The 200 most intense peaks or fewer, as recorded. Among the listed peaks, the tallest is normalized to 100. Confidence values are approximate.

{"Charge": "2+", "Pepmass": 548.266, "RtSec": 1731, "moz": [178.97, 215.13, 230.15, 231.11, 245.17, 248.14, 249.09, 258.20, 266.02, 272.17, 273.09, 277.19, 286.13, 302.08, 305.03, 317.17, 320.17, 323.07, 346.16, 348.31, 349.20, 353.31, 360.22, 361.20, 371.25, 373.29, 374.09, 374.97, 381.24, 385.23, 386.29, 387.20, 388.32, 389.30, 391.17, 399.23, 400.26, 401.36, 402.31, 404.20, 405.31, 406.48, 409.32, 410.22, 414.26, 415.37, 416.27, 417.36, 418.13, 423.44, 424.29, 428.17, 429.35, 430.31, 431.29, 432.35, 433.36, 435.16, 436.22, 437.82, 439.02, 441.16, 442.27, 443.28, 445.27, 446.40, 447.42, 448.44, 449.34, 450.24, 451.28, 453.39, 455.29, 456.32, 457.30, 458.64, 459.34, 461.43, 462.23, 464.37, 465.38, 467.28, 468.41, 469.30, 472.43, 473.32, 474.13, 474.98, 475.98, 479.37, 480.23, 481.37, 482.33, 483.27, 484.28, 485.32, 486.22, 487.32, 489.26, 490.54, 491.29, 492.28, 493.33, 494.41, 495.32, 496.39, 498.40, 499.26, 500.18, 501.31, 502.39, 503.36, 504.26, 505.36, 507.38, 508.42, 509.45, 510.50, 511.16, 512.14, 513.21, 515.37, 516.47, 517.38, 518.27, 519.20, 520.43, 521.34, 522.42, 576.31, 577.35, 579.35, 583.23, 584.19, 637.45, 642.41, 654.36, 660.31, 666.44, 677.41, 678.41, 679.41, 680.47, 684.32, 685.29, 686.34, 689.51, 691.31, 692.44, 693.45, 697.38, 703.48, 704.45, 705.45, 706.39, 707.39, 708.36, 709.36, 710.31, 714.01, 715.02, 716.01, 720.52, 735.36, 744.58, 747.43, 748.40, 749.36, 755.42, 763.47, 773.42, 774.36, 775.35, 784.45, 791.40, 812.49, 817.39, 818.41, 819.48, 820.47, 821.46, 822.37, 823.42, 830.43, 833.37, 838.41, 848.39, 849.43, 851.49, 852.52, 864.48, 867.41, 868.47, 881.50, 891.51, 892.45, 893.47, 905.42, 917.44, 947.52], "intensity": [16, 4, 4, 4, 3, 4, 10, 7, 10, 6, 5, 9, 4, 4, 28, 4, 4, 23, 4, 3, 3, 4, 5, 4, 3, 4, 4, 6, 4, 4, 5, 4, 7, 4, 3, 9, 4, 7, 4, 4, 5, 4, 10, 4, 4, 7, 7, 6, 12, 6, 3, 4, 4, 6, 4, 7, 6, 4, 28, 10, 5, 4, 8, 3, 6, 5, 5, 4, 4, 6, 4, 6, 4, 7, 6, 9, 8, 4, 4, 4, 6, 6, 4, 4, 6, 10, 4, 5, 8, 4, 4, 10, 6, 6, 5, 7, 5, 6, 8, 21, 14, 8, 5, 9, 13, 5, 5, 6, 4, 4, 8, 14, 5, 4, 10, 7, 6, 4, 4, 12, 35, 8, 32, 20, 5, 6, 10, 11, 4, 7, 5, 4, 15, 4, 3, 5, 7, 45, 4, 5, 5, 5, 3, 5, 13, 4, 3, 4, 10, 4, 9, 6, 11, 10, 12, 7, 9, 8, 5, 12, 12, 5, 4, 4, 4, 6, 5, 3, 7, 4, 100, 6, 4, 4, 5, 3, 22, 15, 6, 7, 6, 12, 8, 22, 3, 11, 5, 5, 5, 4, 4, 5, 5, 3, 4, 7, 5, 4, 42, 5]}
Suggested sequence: RTPSAFLGSC[Carbamidomethyl]
Confidence in the match: very high, 99%
Modified residues: carbamidomethylation on C10
Molecular formula: C46H74N14O15S
Calculated mass: 1094.5179 Da
Backbone bonds with an ion: 7 of 9
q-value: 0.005
Cleavage: one end was not made by the enzyme
Order not shown by the fragments: R1-T2, P3-S4
What each peak is:
178.97  y1
230.15  a2
258.20  b2
266.02  y2
305.03  y3-18
323.07  y3
414.26  a4
418.13  y4-18
436.22  y4
442.27  b4
443.28  b4 isotope
495.32  b5-18
496.39  b5-18 isotope
513.21  b5
583.23  y5
584.19  y5 isotope
660.31  b6
755.42  b7-18
773.42  b7
774.36  b7 isotope
830.43  b8
838.41  y8
917.44  b9

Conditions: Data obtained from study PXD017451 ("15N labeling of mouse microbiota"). Sample details: organism: Mus musculus gut microbiota; material: stool; treatment: 15N-labelled diet; mixture: labelled sample plus unlabelled day 0 reference. Cleavage enzyme: trypsin. Acquisition details: instrument LTQ Orbitrap Elite, fragmentation CID. MS2 resolution: low (0.5 m/z tolerance).